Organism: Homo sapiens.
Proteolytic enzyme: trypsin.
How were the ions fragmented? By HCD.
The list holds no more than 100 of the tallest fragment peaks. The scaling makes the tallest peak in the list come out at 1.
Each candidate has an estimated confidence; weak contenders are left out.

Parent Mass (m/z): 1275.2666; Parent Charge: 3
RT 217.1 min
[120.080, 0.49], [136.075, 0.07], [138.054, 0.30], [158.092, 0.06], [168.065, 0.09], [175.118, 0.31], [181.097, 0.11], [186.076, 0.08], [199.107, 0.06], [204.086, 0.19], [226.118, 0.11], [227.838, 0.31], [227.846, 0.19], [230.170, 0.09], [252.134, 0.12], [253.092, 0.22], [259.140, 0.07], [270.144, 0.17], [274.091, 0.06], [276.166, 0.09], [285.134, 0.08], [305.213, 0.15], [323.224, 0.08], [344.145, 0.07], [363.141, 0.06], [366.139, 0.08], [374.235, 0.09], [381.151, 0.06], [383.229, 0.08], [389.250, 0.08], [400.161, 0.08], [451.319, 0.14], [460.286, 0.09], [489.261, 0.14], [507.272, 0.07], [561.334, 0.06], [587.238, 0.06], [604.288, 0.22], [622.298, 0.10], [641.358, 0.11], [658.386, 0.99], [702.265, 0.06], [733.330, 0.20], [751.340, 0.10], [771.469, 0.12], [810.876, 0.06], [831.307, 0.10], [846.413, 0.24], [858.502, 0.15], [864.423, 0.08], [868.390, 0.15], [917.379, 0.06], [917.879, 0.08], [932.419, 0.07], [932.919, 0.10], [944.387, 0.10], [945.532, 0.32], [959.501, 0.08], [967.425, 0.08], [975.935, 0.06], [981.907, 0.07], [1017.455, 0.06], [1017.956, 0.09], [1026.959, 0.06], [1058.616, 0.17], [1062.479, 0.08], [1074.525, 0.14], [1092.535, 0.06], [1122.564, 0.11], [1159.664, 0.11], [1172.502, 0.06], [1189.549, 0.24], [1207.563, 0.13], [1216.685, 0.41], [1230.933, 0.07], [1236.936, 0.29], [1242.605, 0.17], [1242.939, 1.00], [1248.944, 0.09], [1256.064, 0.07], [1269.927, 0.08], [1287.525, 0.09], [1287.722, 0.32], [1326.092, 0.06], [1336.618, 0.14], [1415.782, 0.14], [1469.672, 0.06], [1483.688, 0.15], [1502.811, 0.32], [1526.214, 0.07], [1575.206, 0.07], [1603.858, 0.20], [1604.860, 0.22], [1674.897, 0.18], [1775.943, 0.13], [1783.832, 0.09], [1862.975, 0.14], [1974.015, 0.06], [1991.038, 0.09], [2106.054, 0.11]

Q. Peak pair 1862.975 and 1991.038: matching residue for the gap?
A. Spacing 128.063 -> glutamine (Q), residue mass 128.059.

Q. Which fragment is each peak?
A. 175.118 = y1 | 276.166 = y2 | 389.250 = y3 | 460.286 = y4 | 561.334 = y5 | 658.386 = y6 | 771.469 = y7 | 858.502 = y8 | 945.532 = y9 | 1058.616 = y10 | 1159.664 = y11 | 1216.685 = y12 | 1287.722 = y13 | 1415.782 = y14 | 1502.811 = y15 | 1603.858 = y16 | 1674.897 = y17 | 1775.943 = y18 | 1862.975 = y19 | 1991.038 = y20 | 2106.054 = y21 | 587.238 = b2 | 702.265 = b3 | 831.307 = b4 | 944.387 = b5 | 1172.502 = b7 | 1287.525 = b8 | 917.379 = b12^2 | 158.092 = y1-NH3 | 259.140 = y2-NH3 | 641.358 = y6-NH3 | 1974.015 = y20-NH3 | 489.261 = b2-H3PO4 | 604.288 = b3-H3PO4 | 733.330 = b4-H3PO4 | 846.413 = b5-H3PO4 | 959.501 = b6-H3PO4 | 1074.525 = b7-H3PO4 | 1189.549 = b8-H3PO4 | 1336.618 = b9-H3PO4 | 1483.688 = b10-H3PO4 | 810.876 = b11-H3PO4^2 | 868.390 = b12-H3PO4^2 | 932.419 = b13-H3PO4^2 | 975.935 = b14-H3PO4^2 | 1242.605 = precursor-H3PO4^3 | 181.097 = int PT-H2O | 199.107 = int PT | 252.134 = int PTA-H2O | 253.092 = int HD | 270.144 = int PTA | 285.134 = int FH | 344.145 = int LDD | 381.151 = int HDQ | 383.229 = int IPTA | 400.161 = int FHD | 120.080 = F immonium | 305.213 = cleaved tag | 917.879 = b12^2 iso1 | 932.919 = b13-H3PO4^2 iso1 | 1604.860 = y16 iso1

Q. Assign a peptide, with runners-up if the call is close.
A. [TMTpro]-S[Phospho]DDELLDDFFHDQSTATSQAGTLSSIPTALTR
Probability: 99%